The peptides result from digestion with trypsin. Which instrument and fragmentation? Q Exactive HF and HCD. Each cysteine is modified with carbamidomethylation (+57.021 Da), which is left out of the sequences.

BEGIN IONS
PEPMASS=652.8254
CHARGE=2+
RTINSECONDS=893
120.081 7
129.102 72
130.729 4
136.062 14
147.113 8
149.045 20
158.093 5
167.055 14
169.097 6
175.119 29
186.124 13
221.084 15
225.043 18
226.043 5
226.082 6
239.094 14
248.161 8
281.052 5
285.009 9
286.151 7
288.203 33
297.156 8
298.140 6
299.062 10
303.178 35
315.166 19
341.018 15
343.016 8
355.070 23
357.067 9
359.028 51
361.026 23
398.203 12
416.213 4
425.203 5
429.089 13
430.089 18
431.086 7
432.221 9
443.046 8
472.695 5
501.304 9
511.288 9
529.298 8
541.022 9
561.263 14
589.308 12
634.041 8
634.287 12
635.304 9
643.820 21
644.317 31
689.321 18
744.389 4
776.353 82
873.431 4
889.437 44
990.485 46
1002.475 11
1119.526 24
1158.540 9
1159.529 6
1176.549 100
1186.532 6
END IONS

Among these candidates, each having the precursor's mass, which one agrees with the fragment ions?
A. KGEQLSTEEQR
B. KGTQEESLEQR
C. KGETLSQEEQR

Selected: C, KGETLSQEEQR. Looking at matched b and y ions, we get 12 for A, 8 for B and 17 for C.

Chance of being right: 99%
Peak labels: y_1-NH3+ 158.093, b_2-NH3+ 169.097, y_1+ 175.119, b_2+ 186.124, y_2-NH3+ 286.151, b_3-H2O+ 297.156, b_3-NH3+ 298.140, y_2+ 303.178, b_3+ 315.166, b_4-H2O+ 398.203, b_4+ 416.213, y_3+ 432.221, a_5+ 501.304, b_5-H2O+ 511.288, b_5+ 529.298, y_4+ 561.263, precursor-H2O++ 643.820, precursor-NH3++ 644.317, y_5+ 689.321, b_7+ 744.389, y_6+ 776.353, b_8+ 873.431, y_7+ 889.437, y_8+ 990.485, b_9+ 1002.475, y_9+ 1119.526, y_10-H2O+ 1158.540, y_10-NH3+ 1159.529, y_10+ 1176.549